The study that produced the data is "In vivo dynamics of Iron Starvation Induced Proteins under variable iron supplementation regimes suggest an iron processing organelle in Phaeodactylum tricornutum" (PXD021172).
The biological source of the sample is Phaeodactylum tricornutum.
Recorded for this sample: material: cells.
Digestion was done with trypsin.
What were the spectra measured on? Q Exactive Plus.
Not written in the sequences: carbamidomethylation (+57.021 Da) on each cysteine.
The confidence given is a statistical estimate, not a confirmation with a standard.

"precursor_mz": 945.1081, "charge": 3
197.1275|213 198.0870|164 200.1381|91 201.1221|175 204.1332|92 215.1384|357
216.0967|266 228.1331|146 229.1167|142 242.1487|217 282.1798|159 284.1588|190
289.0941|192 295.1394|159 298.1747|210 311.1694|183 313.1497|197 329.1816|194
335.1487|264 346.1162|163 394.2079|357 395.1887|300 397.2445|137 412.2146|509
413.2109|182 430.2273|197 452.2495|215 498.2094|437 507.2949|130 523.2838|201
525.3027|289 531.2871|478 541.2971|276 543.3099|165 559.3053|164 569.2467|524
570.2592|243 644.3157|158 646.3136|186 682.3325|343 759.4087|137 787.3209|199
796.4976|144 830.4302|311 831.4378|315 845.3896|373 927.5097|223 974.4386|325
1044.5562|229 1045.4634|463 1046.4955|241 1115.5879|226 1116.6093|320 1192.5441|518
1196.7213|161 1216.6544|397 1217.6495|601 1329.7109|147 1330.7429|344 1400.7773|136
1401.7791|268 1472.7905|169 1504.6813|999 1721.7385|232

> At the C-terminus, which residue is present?
R, arginine.

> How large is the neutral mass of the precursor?
2832.302 Da; that is (m/z − 1.00728) times 3.

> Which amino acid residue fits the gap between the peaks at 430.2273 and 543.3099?
The interval measures 113.0826 and matches leucine or isoleucine (L/I), residue mass 113.0841.

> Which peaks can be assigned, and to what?
- b(2)-H2O, 198.0870
- b(2), 216.0967
- int(IPA), 282.1798
- int(PSQ-H2O), 295.1394
- b(3)-H2O, 311.1694
- int(PSQ), 313.1497
- b(3), 329.1816
- y(2), 335.1487
- int(CQG), 346.1162
- b(4)-H2O, 412.2146
- b(4), 430.2273
- y(3), 498.2094
- b(5)-H2O, 525.3027
- b(5), 543.3099
- y(4), 569.2467
- y(5), 682.3325
- y(6), 845.3896
- y(7), 974.4386
- y(8), 1045.4634
- y(9), 1192.5441
- y(12), 1504.6813
- y(14), 1721.7385

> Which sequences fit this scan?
{"QSITIPALCQGCPSQFAEYLAYCR": "high"}
Apparently also in the isolation window: TTLTAAITATLALDGGAQAK, charge 2, m/z 944.52; its peaks: y(6) 531.2871, b(6) 559.3053, y(7) 646.3136, y(9) 830.4302, y(11) 1044.5562, y(13) 1216.6544